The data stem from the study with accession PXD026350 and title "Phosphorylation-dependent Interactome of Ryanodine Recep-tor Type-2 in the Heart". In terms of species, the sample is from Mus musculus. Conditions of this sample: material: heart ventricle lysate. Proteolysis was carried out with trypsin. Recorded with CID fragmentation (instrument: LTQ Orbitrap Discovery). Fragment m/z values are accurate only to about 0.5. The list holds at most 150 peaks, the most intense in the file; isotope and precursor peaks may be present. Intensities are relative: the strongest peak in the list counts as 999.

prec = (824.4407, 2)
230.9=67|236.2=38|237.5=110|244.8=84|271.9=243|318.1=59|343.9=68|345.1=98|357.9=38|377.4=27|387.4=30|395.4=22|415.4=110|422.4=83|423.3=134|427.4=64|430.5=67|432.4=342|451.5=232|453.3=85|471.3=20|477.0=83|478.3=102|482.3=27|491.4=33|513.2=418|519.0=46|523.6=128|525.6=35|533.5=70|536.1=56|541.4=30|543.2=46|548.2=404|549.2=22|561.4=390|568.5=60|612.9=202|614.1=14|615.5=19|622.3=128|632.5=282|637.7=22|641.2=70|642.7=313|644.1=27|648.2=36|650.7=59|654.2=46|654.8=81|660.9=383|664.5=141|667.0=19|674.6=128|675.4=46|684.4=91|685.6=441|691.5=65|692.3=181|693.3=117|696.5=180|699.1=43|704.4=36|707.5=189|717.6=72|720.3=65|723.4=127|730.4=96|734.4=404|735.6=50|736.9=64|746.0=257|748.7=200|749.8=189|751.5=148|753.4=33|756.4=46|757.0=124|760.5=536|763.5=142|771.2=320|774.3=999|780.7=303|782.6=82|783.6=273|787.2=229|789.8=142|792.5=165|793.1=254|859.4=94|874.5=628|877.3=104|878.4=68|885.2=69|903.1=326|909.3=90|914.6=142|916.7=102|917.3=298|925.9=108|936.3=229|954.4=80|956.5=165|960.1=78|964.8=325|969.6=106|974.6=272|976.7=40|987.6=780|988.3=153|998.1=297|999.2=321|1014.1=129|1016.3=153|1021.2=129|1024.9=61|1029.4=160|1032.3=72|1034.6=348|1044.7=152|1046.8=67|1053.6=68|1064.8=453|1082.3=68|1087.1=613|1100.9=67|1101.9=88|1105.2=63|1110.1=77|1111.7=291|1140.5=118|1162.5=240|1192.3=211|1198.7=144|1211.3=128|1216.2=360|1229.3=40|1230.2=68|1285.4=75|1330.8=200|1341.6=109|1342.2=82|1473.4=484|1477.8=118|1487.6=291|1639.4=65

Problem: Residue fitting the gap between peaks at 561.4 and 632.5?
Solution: Observed 71.1, residue mass 71.0, matched to alanine (A).

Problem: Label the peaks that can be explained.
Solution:
- 345.1: y3 +GIR
- 432.4: y4 +S
- 561.4: y5 +E
- 632.5: y6 +A
- 874.5: y8 +EL
- 987.6: y9 +I
- 1330.8: y12 +TEI
- 1477.8: y13 +M[+15.9949]
- 318.1: b2 +[+57.0215]-LM[+15.9949]
- 548.2: b4 +TE
- 774.3: b6 +II
- 543.2: y5-H2O
- 969.6: y9-H2O
- 756.4: b6-H2O
- 1198.7: b10-H2O
- 1285.4: b11-H2O
- 549.2: b4 iso1

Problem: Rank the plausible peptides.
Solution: [+57.0215]-LM[+15.9949]TEIIELAESGIR
Est. probability: 90%

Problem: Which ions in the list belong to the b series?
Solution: b2, b4 and b6.

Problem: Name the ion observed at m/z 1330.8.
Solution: You are looking at y12 at m/z 1330.8, which corresponds to the last 12 residues (TEIIELAESGIR), charge 1+.